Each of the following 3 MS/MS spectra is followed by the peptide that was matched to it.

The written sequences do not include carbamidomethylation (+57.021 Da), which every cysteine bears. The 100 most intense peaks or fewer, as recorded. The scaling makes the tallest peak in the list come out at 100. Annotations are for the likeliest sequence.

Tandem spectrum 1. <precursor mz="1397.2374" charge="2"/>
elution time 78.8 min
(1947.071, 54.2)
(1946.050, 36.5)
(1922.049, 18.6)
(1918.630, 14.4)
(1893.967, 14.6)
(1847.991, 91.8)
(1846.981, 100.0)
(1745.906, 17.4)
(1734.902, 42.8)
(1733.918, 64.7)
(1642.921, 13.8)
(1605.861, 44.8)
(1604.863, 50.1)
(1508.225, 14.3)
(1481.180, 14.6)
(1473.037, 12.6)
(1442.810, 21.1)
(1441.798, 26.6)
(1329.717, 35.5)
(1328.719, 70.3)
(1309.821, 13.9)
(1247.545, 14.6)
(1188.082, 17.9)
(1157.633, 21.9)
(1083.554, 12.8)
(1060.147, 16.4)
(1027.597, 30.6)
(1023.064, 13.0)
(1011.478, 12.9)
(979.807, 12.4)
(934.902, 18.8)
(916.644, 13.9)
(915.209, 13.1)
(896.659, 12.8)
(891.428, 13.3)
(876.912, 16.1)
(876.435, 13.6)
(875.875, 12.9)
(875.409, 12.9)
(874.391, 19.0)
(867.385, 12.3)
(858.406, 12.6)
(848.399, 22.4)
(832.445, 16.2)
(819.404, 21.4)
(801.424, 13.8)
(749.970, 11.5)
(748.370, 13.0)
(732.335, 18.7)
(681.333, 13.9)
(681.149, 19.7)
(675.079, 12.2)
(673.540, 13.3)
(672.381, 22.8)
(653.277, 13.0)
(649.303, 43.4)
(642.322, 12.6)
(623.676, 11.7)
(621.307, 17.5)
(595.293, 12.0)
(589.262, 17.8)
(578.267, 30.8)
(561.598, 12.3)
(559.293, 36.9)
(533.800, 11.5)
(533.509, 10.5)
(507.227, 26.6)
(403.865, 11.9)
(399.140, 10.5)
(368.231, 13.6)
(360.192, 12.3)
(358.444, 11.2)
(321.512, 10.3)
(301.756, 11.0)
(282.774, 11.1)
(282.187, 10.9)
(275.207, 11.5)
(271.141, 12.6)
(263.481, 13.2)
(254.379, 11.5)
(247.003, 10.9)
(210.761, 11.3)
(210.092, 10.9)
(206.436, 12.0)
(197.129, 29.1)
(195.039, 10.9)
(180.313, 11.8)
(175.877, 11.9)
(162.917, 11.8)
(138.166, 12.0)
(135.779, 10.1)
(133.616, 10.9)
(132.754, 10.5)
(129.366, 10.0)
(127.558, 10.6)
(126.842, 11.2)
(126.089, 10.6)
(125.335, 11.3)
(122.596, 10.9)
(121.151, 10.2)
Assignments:
360.192 int PVY
507.227 int PVYM(+15.99)
559.293 b6
578.267 int PVYM(+15.99)A
642.322 b7-CH4SO
649.303 int PVYM(+15.99)AA
672.381 y7
801.424 y8
848.399 b9
1027.597 y10
1328.719 y13
1329.717 y13 isotope
1441.798 y14
1442.810 y14 isotope
1604.863 y15
1605.861 y15 isotope
1733.918 y16
1846.981 y17
1847.991 y17 isotope
1946.050 y18
Best candidate: AGAPVYM(+15.99)AAVLEYLTAEILELAGNAAR - 0.90
Calculated mass: 2792.4419 Da | Share of listed intensity explained: 41%

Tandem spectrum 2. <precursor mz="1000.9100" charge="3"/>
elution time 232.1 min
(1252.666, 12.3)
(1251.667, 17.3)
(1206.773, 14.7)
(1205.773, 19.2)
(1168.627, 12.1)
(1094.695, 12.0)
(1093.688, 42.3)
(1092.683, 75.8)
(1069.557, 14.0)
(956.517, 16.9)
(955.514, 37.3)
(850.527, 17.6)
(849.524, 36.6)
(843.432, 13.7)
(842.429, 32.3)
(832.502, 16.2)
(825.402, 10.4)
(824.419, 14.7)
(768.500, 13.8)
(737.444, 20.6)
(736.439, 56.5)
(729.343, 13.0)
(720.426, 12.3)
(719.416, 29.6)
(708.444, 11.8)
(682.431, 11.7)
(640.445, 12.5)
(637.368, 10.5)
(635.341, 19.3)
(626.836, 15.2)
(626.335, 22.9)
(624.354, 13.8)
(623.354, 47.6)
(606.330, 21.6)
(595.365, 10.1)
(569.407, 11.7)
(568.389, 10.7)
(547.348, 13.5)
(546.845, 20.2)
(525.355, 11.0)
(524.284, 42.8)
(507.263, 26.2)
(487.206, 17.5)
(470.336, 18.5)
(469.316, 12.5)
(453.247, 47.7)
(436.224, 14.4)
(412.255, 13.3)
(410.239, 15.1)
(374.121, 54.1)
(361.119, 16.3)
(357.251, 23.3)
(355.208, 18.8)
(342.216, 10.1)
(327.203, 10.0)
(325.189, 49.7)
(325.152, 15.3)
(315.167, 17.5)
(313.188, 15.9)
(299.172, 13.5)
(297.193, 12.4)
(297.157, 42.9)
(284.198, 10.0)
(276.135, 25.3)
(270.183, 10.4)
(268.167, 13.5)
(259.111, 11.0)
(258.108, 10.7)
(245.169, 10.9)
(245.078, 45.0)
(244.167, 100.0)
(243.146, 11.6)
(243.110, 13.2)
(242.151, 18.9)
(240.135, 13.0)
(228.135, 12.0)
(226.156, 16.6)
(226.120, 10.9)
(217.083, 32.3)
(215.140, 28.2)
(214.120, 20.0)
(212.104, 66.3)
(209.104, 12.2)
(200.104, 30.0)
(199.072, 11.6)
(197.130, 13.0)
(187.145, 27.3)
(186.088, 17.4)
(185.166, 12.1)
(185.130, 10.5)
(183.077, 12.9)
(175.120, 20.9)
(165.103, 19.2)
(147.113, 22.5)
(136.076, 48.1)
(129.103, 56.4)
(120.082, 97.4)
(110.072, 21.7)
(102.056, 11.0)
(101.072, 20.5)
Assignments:
101.072 immonium Q
102.056 immonium E
129.103 y1-H2O
147.113 y1
214.120 int GGV
217.083 a2
226.156 y2-H2O
228.135 int LGG
243.110 int QGG
244.167 y2
245.078 b2
245.169 y2 isotope
270.183 int GVL
284.198 int LLG
299.172 int QAV
313.188 int IAQ
315.167 int GGVT
325.189 int LPN
327.203 int LGGV
357.251 y3
374.121 b3
412.255 int IQAV
453.247 int PNIQ
469.316 int LNKL
470.336 y4
487.206 b4
524.284 int PNIQA
546.845 y10++
547.348 y10++ isotope
569.407 y5
623.354 int PNIQAV
624.354 int PNIQAV isotope
626.335 b12-H2O++
626.836 b12-H2O++ isotope
635.341 b12++
640.445 y6
729.343 b6
768.500 y7
824.419 b7-H2O
825.402 b7-NH3
842.429 b7
843.432 b7 isotope
955.514 b8
956.517 b8 isotope
1069.557 b10
1092.683 y10
1093.688 y10 isotope
1094.695 y10 2nd isotope
1168.627 b11
1205.773 y11
1206.773 y11 isotope
1251.667 b12-H2O
1252.666 b12-H2O isotope
Best candidate: DEELNKLLGGVTIAQGGVLPNIQAVLLPK picked at isotope +1 - 0.90
Calculated mass: 2998.7067 Da | Share of listed intensity explained: 56%

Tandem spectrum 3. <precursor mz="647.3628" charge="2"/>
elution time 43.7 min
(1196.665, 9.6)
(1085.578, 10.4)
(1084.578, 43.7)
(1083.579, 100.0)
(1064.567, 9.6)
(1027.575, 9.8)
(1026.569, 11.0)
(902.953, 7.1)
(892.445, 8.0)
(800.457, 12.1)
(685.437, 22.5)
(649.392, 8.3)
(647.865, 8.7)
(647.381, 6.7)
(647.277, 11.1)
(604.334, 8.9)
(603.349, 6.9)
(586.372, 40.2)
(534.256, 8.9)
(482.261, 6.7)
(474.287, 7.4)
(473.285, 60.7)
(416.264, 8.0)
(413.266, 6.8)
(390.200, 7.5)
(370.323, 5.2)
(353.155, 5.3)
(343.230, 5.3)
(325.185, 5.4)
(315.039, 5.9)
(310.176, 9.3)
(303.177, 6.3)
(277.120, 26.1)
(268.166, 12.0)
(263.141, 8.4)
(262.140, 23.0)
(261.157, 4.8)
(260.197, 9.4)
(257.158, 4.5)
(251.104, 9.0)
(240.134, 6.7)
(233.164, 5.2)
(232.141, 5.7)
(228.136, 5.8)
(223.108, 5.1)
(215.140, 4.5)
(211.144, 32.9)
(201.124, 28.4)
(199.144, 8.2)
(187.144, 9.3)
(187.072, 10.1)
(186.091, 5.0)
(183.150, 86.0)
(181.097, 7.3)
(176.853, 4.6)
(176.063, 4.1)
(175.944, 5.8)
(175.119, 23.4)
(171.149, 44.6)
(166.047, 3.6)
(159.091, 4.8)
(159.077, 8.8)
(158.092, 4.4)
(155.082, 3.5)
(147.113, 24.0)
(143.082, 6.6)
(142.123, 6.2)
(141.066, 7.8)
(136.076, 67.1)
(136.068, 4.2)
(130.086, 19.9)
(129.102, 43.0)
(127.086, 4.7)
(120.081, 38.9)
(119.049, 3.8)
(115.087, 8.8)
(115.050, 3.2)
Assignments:
127.086 int GP-CO
155.082 int GP
158.092 y1-NH3
175.119 y1
183.150 a2
211.144 b2
268.166 b3
303.177 y2
416.264 y3
473.285 y4
474.287 y4 isotope
586.372 y5
685.437 y6
800.457 y7
1026.569 y9
1027.575 y9 isotope
1083.579 y10
1084.578 y10 isotope
1085.578 y10 2nd isotope
1196.665 y11
Best candidate: PIGPEDVLGLQR - 0.99
Calculated mass: 1292.7089 Da | Share of listed intensity explained: 44% | Source protein: Protein unc-119 homolog A (UNC119, Q13432) | Protein positions: 59-70

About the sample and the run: Sample species: Homo sapiens. These are HCD spectra.